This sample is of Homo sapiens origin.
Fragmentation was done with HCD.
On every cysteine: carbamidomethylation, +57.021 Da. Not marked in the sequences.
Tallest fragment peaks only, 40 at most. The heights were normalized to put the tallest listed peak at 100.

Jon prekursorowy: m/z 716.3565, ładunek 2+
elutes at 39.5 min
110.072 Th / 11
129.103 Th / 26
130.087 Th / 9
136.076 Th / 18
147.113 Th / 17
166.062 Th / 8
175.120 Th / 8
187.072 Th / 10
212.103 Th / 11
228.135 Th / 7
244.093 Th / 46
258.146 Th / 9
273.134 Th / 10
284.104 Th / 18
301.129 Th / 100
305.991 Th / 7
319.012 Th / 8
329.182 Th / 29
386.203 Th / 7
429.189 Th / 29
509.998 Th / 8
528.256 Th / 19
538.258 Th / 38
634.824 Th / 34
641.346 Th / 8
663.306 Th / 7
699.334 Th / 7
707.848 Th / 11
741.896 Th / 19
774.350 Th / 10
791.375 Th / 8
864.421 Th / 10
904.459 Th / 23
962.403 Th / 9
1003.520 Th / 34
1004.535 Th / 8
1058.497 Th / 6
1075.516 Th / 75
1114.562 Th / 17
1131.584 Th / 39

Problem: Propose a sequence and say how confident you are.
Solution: YHQVIQQMEQK
Probability: 99%

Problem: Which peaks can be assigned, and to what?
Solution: 110.072 is immonium H; 129.103 is y1-H2O; 130.087 is y1-NH3; 136.076 is immonium Y; 147.113 is y1; 228.135 is internal QV; 258.146 is y2-NH3; 273.134 is a2; 301.129 is b2; 386.203 is y3-H2O; 429.189 is b3; 528.256 is b4; 634.824 is y10(2+); 641.346 is b5; 663.306 is y5; 707.848 is p-NH3(2+); 774.350 is y6-NH3; 791.375 is y6; 904.459 is y7; 1003.520 is y8; 1114.562 is y9-NH3; 1131.584 is y9